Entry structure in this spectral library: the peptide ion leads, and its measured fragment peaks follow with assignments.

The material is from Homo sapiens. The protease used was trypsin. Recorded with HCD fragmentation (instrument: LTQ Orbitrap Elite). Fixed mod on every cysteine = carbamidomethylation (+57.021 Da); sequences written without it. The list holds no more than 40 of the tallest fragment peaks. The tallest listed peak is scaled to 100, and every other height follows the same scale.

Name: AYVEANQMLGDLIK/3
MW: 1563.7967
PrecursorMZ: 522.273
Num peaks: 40
120.08 18
129.10 28 y1-18
130.09 20 y1-17
133.09 69
136.08 100 imm. Y
147.11 37 y1
165.05 18
171.11 19
177.11 23
199.18 60
201.12 21
207.11 86 a2
227.18 26
229.12 30
235.11 65 b2
247.12 27
260.20 27 y2
286.14 89 internal-LGD
294.18 20
297.12 18
318.18 39
334.17 20 b3
371.23 37
373.28 19 y3
377.17 21
391.19 17
399.22 40 internal-LGDL
431.26 36
441.24 24
463.22 17 b4
465.31 28
502.30 36
512.26 26
545.33 77 y5
573.33 58
658.41 74 y6
672.40 17
743.44 19
789.45 35 y7
985.56 18
Certainty: 0.99

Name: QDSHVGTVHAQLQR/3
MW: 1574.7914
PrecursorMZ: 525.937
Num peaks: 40
129.10 26
130.09 12
133.06 13
143.12 28
147.11 22
175.12 27 y1
225.10 16 internal-SH
260.20 27
268.20 12
272.17 11
276.06 13
291.13 10
307.14 11
376.71 42 y6^2+
416.27 13
423.16 17
451.16 22 b4-17
458.72 10
461.70 10
472.77 13
477.78 10
505.28 20 y9^2+
514.27 12
519.93 19 p-18^3+
520.26 35 p-17^3+
544.32 38 y4
550.22 11 b5-17
554.81 19 y10^2+
612.28 10
615.36 100 y5
663.31 15
690.28 23
752.41 31 y6
761.39 14
776.40 14
789.35 15
807.37 12 b8-17
870.47 11
871.48 24
1009.55 15 y9
Certainty: 0.99

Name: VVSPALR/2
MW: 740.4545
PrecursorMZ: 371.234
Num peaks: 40
120.08 15
129.05 12
129.10 9
136.08 5
143.12 9
147.06 6
157.13 5
158.09 6 y1-17
171.11 5
171.15 31 a2
175.12 31 y1
183.11 16
199.14 10 b2
201.12 16
221.10 6
226.12 11
228.65 9 y4^2+
229.12 8
248.65 7
257.16 40
268.98 8
271.18 5 y2-17
285.01 100
288.20 19 y2
299.06 7
303.02 5
355.07 49
359.24 7 y3
399.23 7
416.26 25
456.29 14 y4
496.29 7
513.31 89
516.31 5
543.32 50 y5
570.34 7
627.36 29
630.36 7
642.39 8 y6
643.40 7
Certainty: 0.99

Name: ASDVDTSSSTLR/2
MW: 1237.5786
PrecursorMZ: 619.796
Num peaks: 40
129.10 29
130.09 8
131.08 9 a2
136.08 7
141.07 11 b2-18
143.12 11
147.11 16
159.08 13 b2
167.09 13
175.12 22 y1
187.11 33 internal-DV-28
204.13 6
215.10 13 internal-DV
216.10 8
226.12 9
226.15 9
229.12 12
244.16 61
256.09 45 b3-18
274.10 44 b3
288.20 14 y2
323.14 13
327.17 7
330.13 6 internal-DVD
345.18 13
541.32 10
552.58 9
563.32 17 y5
650.35 35 y6
737.34 12
751.39 63 y7
848.41 17 y8-18
866.42 100 y8
895.52 9
915.48 8
965.49 19 y9
1009.51 9
1067.51 7
1080.52 15 y10
1081.51 10
Certainty: 0.99

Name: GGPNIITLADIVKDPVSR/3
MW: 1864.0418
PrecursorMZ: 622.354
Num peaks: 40
120.08 17
129.10 16
133.09 11
136.08 26
147.11 10
175.12 11 y1
183.15 10
187.14 18 internal-IT-28
199.18 13
212.10 39 b3
215.14 28 internal-IT
223.11 55
242.12 12
251.10 14
259.15 31
260.20 17
281.12 18
300.15 10 internal-LAD
309.12 13 b4-17
310.21 11
327.07 20
345.08 10
371.19 10
394.21 20
422.20 16 b5-17
439.23 10 b5
458.27 100 y4
465.18 20
500.30 14
550.31 13 y10^2+
573.30 15 y5
606.85 13 y11^2+
657.38 25 y12^2+
701.39 23 y6
713.92 22 y13^2+
800.46 27 y7
913.55 13 y8
999.59 15
1028.57 18 y9
1099.61 18 y10
Certainty: 0.99